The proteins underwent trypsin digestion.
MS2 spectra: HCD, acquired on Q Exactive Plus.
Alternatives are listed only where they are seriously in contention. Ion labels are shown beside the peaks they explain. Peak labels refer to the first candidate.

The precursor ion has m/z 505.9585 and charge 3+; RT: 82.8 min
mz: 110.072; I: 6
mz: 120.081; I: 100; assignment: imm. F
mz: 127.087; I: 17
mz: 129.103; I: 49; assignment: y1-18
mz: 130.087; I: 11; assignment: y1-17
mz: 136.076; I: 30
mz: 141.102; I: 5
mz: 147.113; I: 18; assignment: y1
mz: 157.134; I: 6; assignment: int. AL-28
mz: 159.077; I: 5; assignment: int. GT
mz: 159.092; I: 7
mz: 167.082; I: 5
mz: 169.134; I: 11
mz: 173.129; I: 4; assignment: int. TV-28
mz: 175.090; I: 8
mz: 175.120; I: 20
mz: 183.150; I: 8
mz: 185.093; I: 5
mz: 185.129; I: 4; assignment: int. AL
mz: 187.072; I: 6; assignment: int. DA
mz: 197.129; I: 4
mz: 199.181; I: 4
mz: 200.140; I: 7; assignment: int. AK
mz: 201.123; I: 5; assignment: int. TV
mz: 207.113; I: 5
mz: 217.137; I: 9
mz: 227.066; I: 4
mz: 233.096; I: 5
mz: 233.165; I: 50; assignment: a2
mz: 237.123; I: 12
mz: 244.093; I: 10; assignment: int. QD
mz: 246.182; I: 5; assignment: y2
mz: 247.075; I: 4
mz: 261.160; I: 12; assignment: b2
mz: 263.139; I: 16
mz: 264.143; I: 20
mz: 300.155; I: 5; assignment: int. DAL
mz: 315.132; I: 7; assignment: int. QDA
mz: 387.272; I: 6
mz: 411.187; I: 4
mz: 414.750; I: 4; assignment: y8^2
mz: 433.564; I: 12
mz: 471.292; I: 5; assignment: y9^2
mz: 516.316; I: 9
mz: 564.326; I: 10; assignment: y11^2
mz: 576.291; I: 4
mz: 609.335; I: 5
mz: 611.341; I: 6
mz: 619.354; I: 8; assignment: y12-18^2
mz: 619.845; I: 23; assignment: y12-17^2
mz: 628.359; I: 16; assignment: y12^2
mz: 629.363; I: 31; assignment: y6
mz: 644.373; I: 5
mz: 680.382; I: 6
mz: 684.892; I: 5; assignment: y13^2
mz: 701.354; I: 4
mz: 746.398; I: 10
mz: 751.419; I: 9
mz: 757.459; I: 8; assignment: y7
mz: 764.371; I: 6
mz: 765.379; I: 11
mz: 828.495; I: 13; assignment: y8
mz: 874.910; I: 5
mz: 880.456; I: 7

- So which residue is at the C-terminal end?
  Residue: lysine (K).

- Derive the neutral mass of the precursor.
  Result 1514.854 Da; calc: (m/z − 1.00728) × 3.

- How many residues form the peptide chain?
  Residue count: 14.

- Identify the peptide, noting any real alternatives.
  {"FLQDALAKPQGTVK": "99%"}

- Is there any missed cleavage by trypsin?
  It has none.

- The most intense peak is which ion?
  m/z 120.081, ion imm. F, the immonium ion of phenylalanine.

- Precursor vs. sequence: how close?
  Expected m/z 505.9558; deviation +5.3 ppm.

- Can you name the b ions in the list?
  b2.